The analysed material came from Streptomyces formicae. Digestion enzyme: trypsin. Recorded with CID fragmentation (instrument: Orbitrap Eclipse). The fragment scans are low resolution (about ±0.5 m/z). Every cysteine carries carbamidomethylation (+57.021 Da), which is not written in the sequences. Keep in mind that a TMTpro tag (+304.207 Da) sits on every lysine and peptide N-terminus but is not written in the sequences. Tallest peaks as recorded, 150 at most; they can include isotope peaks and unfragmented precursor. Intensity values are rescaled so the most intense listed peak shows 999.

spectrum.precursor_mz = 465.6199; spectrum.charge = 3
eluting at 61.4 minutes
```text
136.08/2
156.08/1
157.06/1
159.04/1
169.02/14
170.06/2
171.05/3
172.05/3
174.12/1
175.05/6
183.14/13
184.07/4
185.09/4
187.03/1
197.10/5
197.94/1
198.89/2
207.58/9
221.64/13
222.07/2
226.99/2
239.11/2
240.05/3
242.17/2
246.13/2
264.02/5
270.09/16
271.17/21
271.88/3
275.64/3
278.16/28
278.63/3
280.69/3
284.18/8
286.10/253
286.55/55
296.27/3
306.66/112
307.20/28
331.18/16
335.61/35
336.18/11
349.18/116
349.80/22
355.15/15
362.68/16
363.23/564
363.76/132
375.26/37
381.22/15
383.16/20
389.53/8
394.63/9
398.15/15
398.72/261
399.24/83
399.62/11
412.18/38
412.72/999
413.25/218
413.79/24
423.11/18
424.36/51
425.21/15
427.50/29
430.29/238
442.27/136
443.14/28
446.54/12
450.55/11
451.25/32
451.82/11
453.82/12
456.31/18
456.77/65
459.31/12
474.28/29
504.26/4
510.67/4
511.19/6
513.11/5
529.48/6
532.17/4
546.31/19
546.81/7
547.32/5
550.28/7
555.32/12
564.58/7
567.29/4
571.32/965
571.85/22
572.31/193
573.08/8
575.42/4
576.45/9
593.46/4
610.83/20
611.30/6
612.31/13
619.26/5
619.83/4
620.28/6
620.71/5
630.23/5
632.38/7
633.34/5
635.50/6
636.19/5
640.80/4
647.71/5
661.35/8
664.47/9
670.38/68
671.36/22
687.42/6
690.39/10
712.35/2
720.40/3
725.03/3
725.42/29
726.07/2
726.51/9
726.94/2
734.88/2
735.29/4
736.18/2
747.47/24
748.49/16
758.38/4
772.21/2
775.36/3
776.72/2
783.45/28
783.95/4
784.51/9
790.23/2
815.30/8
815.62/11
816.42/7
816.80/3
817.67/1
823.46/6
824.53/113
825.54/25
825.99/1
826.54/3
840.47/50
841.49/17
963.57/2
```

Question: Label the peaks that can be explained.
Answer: y3 (375.26), y4 (474.28), y5 (571.32), y6 (670.38), y6 2+ (335.61), y7 (783.45), y8 (840.47), b1 (442.27), b3 2+ (306.66), b4 (725.42), b4 2+ (363.23), b5 (824.53), b5 2+ (412.72), y2-H2O or y5 2+ (286.10), b1 iso1 (443.14), y6 iso1 (671.36), b5 iso1 (825.54), y8 iso1 (841.49)

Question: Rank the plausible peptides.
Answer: HLGLVPVAER (confidence 0.99)

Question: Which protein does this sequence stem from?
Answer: Hydrogenobyrinate a,c-diamide synthase (cobB, A0ABY3WX45), residues 189 to 198.

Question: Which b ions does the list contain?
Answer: b1, b3, b4 and b5.